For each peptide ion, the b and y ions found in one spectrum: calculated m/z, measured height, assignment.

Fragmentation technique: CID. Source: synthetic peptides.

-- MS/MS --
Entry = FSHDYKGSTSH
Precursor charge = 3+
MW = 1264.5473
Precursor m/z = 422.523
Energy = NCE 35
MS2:
	156.077; 40 y1
	235.108; 50 b2
	243.109; 10 y2
	308.656; 30 y6^2+
	372.167; 30 b3
	390.188; 999 y7^2+
	431.188; 20 y4
	447.701; 50 y8^2+
	461.706; 40 b8^2+
	487.194; 509 b4
	488.210; 430 y5
	516.231; 400 y9^2+
	555.746; 40 b10^2+
	559.747; 140 y10^2+
	616.305; 10 y6
	650.257; 40 b5
	779.368; 10 y7
	894.395; 10 y8

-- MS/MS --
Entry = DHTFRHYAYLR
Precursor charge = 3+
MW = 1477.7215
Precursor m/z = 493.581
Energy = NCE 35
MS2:
	175.119; 36 y1
	253.093; 193 b2
	288.203; 12 y2
	329.159; 24 b5^2+
	343.187; 36 y5^2+
	354.141; 48 b3
	397.688; 60 b6^2+
	411.716; 48 y6^2+
	451.266; 84 y3
	479.220; 120 b7^2+
	514.738; 36 b8^2+
	522.303; 132 y4
	563.301; 361 y8^2+
	596.270; 36 b9^2+
	613.825; 999 y9^2+
	652.812; 48 b10^2+
	657.310; 24 b5
	685.367; 96 y5
	794.369; 36 b6
	822.426; 24 y6

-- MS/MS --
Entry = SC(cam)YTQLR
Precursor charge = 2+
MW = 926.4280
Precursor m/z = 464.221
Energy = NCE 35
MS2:
	175.119; 40 y1
	248.070; 390 b2
	288.203; 90 y2
	411.133; 90 b3
	416.262; 70 y3
	420.705; 80 y6^2+
	512.181; 40 b4
	517.309; 290 y4
	640.240; 30 b5
	680.373; 999 y5
	753.324; 30 b6

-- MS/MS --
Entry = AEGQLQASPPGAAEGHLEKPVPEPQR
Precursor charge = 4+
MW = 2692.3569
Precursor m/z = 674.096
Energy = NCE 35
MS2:
	201.087; 10 b2
	313.666; 30 y5^2+
	386.167; 30 b4
	400.230; 30 y3
	462.921; 10 y12^3+
	499.251; 70 b5
	596.838; 10 y10^2+
	604.651; 50 y17^3+
	624.646; 40 b19^3+
	626.326; 80 y5
	627.310; 90 b6
	637.002; 999 y18^3+
	656.997; 20 b20^3+
	665.367; 50 y11^2+
	666.013; 340 y19^3+
	690.020; 80 b21^3+
	693.878; 20 y12^2+
	698.347; 50 b7
	732.378; 70 y21^3+
	758.399; 50 y13^2+
	765.385; 10 b23^3+
	770.073; 90 y22^3+
	785.379; 60 b8
	793.918; 40 y14^2+
	822.447; 40 y7
	829.436; 10 y15^2+
	831.766; 60 y24^3+
	857.947; 30 y16^2+
	906.474; 160 y17^2+
	955.000; 110 y18^2+
	998.516; 60 y19^2+
	1034.035; 50 y20^2+

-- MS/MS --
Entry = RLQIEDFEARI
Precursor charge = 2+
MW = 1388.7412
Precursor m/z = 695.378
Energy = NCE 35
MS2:
	288.203; 30 y2
	359.240; 515 y3
	375.693; 30 y6^2+
	511.335; 30 b4
	617.327; 61 y10^2+
	629.831; 818 b10^2+
	635.351; 939 y5
	640.378; 212 b5
	750.378; 121 y6
	755.405; 999 b6
	879.421; 30 y7
	902.473; 91 b7
	1031.516; 726 b8
	1102.553; 91 b9
	1233.647; 61 y10

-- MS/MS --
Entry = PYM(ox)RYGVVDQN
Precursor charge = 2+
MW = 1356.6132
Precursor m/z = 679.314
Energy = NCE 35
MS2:
	261.123; 170 b2
	364.165; 130 b5^2+
	376.146; 290 y3
	408.159; 70 b3
	442.210; 80 b7^2+
	475.215; 260 y4
	475.738; 50 y8^2+
	491.744; 190 b8^2+
	549.258; 639 b9^2+
	564.260; 250 b4
	574.283; 100 y5
	613.287; 989 b10^2+
	630.788; 220 y10^2+
	631.305; 300 y6
	727.323; 240 b5
	784.345; 150 b6
	794.368; 100 y7
	883.413; 859 b7
	950.469; 120 y8
	982.482; 999 b8
	1097.508; 739 b9
	1225.567; 20 b10

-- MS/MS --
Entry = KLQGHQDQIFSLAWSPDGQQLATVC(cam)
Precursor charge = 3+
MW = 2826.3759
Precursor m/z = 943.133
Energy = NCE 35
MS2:
	278.117; 13 y2
	282.666; 13 b5^2+
	379.165; 63 y3
	427.266; 13 b4
	450.202; 25 y4
	468.238; 25 b8^2+
	524.780; 76 b9^2+
	563.286; 25 y5
	564.325; 13 b5
	598.315; 101 b10^2+
	641.831; 51 b11^2+
	691.344; 25 y6
	692.384; 25 b6
	698.373; 367 b12^2+
	733.891; 405 b13^2+
	807.411; 63 b7
	819.403; 51 y7
	826.931; 999 b14^2+
	870.447; 493 b15^2+
	876.424; 63 y8
	918.973; 25 b16^2+
	976.487; 63 b17^2+
	1004.997; 13 b18^2+
	1048.553; 25 b9
	1069.027; 101 b19^2+
	1088.504; 316 y10
	1133.056; 152 b20^2+
	1175.536; 696 y11
	1189.598; 291 b21^2+
	1195.622; 25 b10
	1225.117; 670 b22^2+
	1229.576; 13 y22^2+
	1275.640; 531 b23^2+
	1293.606; 13 y23^2+
	1325.175; 948 b24^2+
	1361.615; 177 y12
	1432.653; 114 y13
	1466.775; 13 b13
	1545.737; 25 y14
	1632.769; 25 y15
	1779.837; 25 y16

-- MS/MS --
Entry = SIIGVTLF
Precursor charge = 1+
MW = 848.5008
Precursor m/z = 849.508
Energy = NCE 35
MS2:
	279.170; 28 y2
	371.229; 97 b4
	380.218; 14 y3
	470.297; 153 b5
	479.286; 28 y4
	536.308; 83 y5
	571.345; 319 b6
	649.392; 319 y6
	684.429; 999 b7